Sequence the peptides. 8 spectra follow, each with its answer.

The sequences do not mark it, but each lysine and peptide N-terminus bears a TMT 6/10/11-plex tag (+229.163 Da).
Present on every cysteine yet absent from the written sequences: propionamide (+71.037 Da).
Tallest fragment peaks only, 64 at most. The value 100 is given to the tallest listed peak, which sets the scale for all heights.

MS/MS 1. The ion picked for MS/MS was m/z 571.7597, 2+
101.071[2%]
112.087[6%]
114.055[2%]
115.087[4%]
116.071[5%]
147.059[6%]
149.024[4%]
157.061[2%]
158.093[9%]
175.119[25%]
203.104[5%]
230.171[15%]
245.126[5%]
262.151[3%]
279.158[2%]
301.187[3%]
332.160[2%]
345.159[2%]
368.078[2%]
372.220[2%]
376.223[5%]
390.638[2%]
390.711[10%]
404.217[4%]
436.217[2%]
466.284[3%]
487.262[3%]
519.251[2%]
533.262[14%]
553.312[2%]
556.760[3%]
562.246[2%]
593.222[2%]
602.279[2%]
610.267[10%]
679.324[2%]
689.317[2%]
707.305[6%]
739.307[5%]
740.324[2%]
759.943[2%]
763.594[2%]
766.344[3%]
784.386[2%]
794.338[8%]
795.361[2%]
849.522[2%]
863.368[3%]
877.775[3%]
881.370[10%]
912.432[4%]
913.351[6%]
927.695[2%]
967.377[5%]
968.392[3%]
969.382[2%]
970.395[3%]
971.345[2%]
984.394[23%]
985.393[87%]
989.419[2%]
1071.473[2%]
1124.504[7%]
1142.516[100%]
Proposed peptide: CECSSSR [high, 99%]
Fragment assignments:
1142.516 precursor
175.119 y1
230.171 whole tag
533.262 b2
881.370 b5
610.267 y5
158.093 y1-NH3
794.338 b4
707.305 b3
112.087 immonium R-NH3
245.126 y2-NH3
739.307 y6
376.223 a1
404.217 b1
766.344 a4
863.368 b5-H2O
262.151 y2
436.217 y4
332.160 y3-NH3

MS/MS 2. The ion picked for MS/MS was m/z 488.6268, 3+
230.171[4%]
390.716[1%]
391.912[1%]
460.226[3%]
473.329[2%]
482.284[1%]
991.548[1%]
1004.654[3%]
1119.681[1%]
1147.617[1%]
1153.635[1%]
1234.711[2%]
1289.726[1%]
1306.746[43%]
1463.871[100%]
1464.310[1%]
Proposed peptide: DDKSSPK [fairly high, 90%]
Fragment assignments:
1463.871 precursor
230.171 whole tag
1004.654 y5
460.226 b2
473.329 y2
1119.681 y6
991.548 b5

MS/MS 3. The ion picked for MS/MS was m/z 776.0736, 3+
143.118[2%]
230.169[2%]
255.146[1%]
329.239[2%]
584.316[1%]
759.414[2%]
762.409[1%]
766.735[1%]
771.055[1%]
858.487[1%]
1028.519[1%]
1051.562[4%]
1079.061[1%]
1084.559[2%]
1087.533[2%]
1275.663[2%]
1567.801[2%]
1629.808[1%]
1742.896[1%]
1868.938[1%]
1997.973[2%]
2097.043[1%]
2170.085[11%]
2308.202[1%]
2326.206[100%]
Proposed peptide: VETAEVCSRPQELPQSPR [fairly high, 90%]
Fragment assignments:
2326.206 precursor
1051.562 y9
759.414 b5
1997.973 y17
1567.801 y13
1275.663 b9
230.169 whole tag
329.239 b1
1742.896 b13
858.487 b6
255.146 y2-NH3
1629.808 b12
1868.938 y16
584.316 y5

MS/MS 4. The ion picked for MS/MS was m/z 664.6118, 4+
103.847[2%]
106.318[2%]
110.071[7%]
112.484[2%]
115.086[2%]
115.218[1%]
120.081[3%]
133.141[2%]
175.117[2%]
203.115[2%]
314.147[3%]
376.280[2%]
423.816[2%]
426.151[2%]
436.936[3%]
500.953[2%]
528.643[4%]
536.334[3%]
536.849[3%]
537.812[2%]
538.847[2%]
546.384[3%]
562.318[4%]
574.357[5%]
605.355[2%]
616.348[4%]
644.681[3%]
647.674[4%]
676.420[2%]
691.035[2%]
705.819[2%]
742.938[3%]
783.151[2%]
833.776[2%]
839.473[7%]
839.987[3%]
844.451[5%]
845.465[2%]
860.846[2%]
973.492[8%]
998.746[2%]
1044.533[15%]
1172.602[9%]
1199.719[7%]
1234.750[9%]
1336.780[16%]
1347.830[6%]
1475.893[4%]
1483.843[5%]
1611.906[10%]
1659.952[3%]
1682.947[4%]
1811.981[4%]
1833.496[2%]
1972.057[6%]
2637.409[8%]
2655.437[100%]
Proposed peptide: QKENIQHFQAEEEANLLR [high, 99%]
Fragment assignments:
2655.437 precursor
1336.780 b7
1044.533 y9
1611.906 b9
1172.602 y10
973.492 y8
1199.719 b6
110.071 immonium H
1483.843 b8
844.451 y7
1682.947 b10
647.674 b12+++
1811.981 b11
120.081 immonium F
536.334 b5++
175.117 y1

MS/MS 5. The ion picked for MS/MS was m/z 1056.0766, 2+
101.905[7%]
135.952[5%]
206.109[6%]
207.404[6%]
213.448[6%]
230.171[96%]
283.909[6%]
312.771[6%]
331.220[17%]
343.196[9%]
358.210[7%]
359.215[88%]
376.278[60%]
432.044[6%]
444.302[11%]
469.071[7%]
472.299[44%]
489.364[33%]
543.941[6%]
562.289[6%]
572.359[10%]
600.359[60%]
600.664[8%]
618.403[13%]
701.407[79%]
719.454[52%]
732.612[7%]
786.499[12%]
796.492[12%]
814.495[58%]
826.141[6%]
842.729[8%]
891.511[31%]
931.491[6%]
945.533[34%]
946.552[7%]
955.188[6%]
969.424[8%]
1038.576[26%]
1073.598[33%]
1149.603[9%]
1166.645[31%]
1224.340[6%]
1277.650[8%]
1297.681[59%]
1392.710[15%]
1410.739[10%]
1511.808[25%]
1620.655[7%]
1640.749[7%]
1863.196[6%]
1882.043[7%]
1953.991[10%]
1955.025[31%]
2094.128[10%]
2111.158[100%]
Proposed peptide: EIQTIMQFGDTEIK [high, 99%]
Fragment assignments:
2111.158 precursor
230.171 whole tag
359.215 b1
701.407 b4
376.278 y1
600.359 b3
1297.681 y9
814.495 b5
719.454 y4
472.299 b2
945.533 b6
1073.598 b7
489.364 y2
891.511 y6
1166.645 y8
1038.576 y7
1511.808 y11
331.220 a1
1392.710 b10
618.403 y3
786.499 a5
444.302 a2
572.359 a3
1149.603 y8-NH3

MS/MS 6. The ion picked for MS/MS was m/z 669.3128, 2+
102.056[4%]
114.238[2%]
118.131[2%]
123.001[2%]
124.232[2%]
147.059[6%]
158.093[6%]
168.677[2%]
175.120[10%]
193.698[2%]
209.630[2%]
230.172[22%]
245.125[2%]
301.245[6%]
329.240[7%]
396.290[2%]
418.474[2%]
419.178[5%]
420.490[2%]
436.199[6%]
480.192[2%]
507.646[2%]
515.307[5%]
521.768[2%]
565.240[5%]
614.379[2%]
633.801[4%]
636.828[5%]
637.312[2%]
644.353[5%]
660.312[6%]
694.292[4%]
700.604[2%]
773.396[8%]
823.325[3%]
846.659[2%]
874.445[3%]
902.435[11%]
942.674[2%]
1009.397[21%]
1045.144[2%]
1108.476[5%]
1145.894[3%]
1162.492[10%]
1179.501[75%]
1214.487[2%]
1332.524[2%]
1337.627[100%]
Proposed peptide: VGEEEECSR [high, 99%]
Fragment assignments:
1337.627 precursor
230.172 whole tag
1009.397 y8
902.435 b6
175.120 y1
773.396 b5
329.240 b1
301.245 a1
436.199 y3
660.312 precursor-H2O++
158.093 y1-NH3
644.353 b4
419.178 y3-NH3
565.240 y4
515.307 b3
694.292 y5
102.056 immonium E
823.325 y6
874.445 a6
245.125 y2-NH3

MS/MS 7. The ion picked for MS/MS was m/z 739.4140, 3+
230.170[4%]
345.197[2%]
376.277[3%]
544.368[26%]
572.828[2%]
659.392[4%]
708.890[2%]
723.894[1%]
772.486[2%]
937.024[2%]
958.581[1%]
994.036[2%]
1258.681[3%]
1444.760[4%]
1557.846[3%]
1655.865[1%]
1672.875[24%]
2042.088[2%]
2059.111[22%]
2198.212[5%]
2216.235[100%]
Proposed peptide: DAENQKNWLDPAK [high, 99%]
Fragment assignments:
2216.235 precursor
544.368 y3
1672.875 b10
230.170 whole tag
659.392 y4
1444.760 b8
376.277 y1
1258.681 b7
1557.846 b9
345.197 b1
572.828 b6++

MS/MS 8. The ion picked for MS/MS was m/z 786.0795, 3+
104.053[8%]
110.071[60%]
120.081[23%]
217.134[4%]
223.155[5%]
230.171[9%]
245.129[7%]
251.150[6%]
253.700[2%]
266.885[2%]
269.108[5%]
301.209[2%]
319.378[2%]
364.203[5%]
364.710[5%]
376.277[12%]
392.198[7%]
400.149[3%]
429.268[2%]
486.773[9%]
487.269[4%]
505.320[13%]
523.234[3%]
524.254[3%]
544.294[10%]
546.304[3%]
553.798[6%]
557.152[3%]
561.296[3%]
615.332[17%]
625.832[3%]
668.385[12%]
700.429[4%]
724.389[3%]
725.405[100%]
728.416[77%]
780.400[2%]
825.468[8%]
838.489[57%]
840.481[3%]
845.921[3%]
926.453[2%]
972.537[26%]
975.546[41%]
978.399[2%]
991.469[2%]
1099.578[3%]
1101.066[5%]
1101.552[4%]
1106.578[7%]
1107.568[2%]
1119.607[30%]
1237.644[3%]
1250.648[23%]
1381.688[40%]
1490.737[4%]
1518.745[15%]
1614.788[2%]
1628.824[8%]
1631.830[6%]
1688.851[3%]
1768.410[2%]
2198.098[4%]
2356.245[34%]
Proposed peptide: AQDALPFFMMHLGYEK [high, 99%]
Fragment assignments:
725.405 y4
728.416 b5
110.071 immonium H
838.489 y5
975.546 y6
1381.688 b10
1119.607 b8
972.537 b7
1250.648 b9
120.081 immonium F
615.332 b4
1518.745 b11
505.320 y2
668.385 y3
376.277 y1
544.294 b3
230.171 whole tag
104.053 immonium M
1628.824 y11
825.468 b6
392.198 internal PFF
245.129 internal PF
251.150 internal HL
553.798 y7++
1631.830 b12
223.155 internal HL-CO
269.108 internal MH
217.134 internal PF-CO
1688.851 b13
400.149 internal MMH
301.209 b1
429.268 b2
780.400 precursor-NH3+++

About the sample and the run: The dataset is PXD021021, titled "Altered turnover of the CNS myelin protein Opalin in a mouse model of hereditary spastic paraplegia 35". The sample derives from Mus musculus. Peptides were produced with trypsin as the protease. Instrument | LTQ Orbitrap Velos. Fragment peaks have been charge-reduced to 1+ wherever their charge could be determined.